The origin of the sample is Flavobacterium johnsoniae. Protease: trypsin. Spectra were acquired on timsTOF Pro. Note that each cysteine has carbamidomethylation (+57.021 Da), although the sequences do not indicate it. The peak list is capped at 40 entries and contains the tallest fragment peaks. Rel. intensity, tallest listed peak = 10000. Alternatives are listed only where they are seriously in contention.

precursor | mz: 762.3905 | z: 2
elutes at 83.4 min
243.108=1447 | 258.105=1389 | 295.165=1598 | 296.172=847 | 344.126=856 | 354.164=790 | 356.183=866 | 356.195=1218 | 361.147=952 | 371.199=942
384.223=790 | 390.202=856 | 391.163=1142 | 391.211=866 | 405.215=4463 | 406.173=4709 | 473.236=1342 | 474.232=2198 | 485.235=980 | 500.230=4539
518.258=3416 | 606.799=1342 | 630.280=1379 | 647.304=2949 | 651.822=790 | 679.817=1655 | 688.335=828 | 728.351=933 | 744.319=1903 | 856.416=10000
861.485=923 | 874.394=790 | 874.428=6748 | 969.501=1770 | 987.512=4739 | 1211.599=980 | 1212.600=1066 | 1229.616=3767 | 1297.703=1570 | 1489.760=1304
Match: QELFENIINQYI (almost certain, 99%)
Mods: none; Formula: C70H106N16O22; Theoretical neutral mass: 1522.7668 Da; Mass error: -0.2 ppm; Backbone bonds with an ion: 6 of 11; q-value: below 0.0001; Species: Flavobacterium johnsoniae
What each peak is: int(NQ) = 243.108, b2 = 258.105, y2 = 295.165, b3-NH3 = 354.164, int(INQ) = 356.195, int(ELF) = 390.202, int(FEN) = 391.163, y3-H2O = 405.215, int(NQY) = 406.173, b4 = 518.258, b5-NH3 = 630.280, b5 = 647.304, b6-NH3 = 744.319, b7-H2O = 856.416, b7 = 874.428, b8-H2O = 969.501, b8 = 987.512, b10-H2O = 1211.599, b10-NH3 = 1212.600, b10 = 1229.616